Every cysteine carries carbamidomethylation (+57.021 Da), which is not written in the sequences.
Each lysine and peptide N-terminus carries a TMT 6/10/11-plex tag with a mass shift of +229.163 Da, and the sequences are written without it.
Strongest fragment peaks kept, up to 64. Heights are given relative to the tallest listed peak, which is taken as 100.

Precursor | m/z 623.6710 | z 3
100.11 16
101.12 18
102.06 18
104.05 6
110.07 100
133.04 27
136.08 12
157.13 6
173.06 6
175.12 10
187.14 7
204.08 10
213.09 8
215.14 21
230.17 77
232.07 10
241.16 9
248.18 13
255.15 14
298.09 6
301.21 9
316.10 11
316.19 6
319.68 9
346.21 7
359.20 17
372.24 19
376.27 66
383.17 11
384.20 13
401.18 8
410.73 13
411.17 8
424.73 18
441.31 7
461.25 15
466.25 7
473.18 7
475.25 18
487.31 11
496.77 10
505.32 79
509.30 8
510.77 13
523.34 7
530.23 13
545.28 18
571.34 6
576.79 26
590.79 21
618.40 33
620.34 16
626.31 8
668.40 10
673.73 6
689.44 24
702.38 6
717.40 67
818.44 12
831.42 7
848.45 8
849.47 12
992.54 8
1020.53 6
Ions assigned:
376.27	y1
505.32	y2
618.40	y3
689.44	y4
849.47	y5
848.45	b5
424.73	b5²⁺
475.25	b6²⁺
1020.53	b7
510.77	b7²⁺
590.79	b8²⁺
626.31	b9²⁺
487.31	y2-H2O
571.34	b3-NH3
702.38	b4-NH3
831.42	b5-NH3
466.25	b6-H2O²⁺
992.54	a7
102.06	imm. E
104.05	imm. M
133.04	imm. C(cam)
230.17	whole tag
Top candidate: RTTMETACALEK (confidence 0.99)
Calculated monoisotopic mass: 1867.9901 Da
Precursor error: +0.5 ppm
Share of listed intensity explained: 44%
Bond coverage: 7 of 11
Source protein: F-box only protein 22 (Fbxo22, Q78JE5)
Residues: 125-136
Observed mass: 1867.991 Da

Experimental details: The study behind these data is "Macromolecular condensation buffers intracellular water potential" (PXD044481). In terms of species, the sample is from Mus musculus. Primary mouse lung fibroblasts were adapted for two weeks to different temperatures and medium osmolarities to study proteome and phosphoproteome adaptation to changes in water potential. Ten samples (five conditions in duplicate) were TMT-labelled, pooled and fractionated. Conditions of this sample: material: primary lung fibroblasts; tmt channels: control, hypoosmotic, hyperosmotic, low temperature, high temperature (duplicates) mixed in one run. Protease used: trypsin. Fragmentation was carried out by HCD, with Q Exactive as the instrument.